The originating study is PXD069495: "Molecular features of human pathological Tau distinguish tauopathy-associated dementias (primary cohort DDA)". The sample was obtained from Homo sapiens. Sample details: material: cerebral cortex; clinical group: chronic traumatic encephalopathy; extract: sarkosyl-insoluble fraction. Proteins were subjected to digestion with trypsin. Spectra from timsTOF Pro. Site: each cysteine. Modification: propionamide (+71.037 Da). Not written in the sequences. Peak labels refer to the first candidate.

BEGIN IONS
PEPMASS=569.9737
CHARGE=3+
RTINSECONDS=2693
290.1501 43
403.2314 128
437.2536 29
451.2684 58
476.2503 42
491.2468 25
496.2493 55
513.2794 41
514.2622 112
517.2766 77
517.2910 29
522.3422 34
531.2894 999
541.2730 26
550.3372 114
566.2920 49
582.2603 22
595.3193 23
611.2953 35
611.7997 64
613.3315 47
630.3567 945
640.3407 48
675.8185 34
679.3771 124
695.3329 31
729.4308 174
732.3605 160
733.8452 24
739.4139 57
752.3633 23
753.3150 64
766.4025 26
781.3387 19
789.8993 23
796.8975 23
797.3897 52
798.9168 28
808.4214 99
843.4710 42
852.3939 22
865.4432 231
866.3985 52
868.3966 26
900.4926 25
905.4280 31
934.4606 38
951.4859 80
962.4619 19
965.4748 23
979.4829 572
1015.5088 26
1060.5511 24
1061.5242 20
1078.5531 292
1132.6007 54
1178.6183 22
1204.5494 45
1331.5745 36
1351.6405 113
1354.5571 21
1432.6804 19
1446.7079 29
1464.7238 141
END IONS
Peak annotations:
290.1501,y2 +DR
403.2314,y3 +L
531.2894,y4 +Q
630.3567,y5 +V
729.4308,y6 +V
843.4710,y7 +N
900.4926,y8 +G
451.2684,b4
550.3372,b5 +V
679.3771,b6 +E
808.4214,b7 +E
865.4432,b8 +G
979.4829,b9 +N
1078.5531,b10 +V
513.2794,y4-H2O
514.2622,y4-NH3
613.3315,y5-NH3
1464.7238,y13-NH3
732.3605,y13-H2O++
962.4619,b9-NH3
1060.5511,b10-H2O
1061.5242,b10-NH3
522.3422,a5
951.4859,a9
437.2536,int. LSHV
Candidate peptides:
1) ILSHVEEGNVVQLDR (99%)
Monoisotopic mass: 1706.8951 Da; Mass error: +2.4 ppm; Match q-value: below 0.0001; From protein: Diacylglycerol kinase zeta (DGKZ, Q13574); Precursor neutral mass: 1706.899 Da; Order not shown by the fragments: I1-H4, D14-R15